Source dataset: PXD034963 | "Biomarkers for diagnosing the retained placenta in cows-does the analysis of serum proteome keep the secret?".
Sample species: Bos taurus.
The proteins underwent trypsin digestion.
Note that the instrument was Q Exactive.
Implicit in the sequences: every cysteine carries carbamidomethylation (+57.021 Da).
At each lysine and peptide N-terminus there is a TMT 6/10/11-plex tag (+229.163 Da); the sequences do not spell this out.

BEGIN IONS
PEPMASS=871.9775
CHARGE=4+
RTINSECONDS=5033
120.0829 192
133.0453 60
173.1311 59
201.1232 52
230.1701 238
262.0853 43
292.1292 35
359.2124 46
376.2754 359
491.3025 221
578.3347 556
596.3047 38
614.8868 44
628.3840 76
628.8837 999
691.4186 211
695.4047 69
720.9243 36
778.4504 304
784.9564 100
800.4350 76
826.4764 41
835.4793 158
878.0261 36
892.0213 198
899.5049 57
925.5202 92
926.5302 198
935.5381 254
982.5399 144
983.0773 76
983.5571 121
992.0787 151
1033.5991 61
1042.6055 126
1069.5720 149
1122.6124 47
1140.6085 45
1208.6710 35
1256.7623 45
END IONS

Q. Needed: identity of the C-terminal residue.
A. Lysine, K.

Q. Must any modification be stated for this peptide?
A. No, there is none to report.

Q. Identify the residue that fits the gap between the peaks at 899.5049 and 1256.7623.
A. It works out to 357.2574, which fits lysine (K) with a TMT 6/10/11-plex tag (residue mass 357.2579).

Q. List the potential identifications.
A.
  ESGPSLVKPSQTLSLTCTASGFSLSDK (confidence 0.99)

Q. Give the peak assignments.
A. {"y1 +K": 376.2754, "y2 +D": 491.3025, "y3 +S": 578.3347, "y4 +L": 691.4186, "y5 +S": 778.4504, "y6 +F": 925.5202, "y7 +G": 982.5399, "y8 +S": 1069.5720, "y9 +A": 1140.6085, "b1 +E": 359.2124, "b6": 800.4350, "b7 +V": 899.5049, "b8 +K": 1256.7623, "b8^2": 628.8837, "b10^2 +PS": 720.9243, "b11^2 +Q": 784.9564, "b12^2 +T": 835.4793, "b13^2 +L": 892.0213, "b14^2 +S": 935.5381, "b15^2 +L": 992.0787, "b16^2 +T": 1042.6055, "b17^2 +C": 1122.6124, "b19^2 +TA": 1208.6710, "b12-H2O^2": 826.4764, "b14-H2O^2": 926.5302, "b15-H2O^2": 983.0773, "b15-NH3^2": 983.5571, "b16-H2O^2": 1033.5991, "internal-SL": 201.1232, "internal-TC": 262.0853, "internal-SGF": 292.1292, "Imm-F": 120.0829, "intact tag": 230.1701}

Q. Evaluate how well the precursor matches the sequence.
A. Compared with the calculated m/z (871.9758), the error amounts to +2.0 ppm.

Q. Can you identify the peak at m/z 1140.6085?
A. The m/z 1140.6085 peak is y9, meaning the last 9 residues (ASGFSLSDK), charge 1+.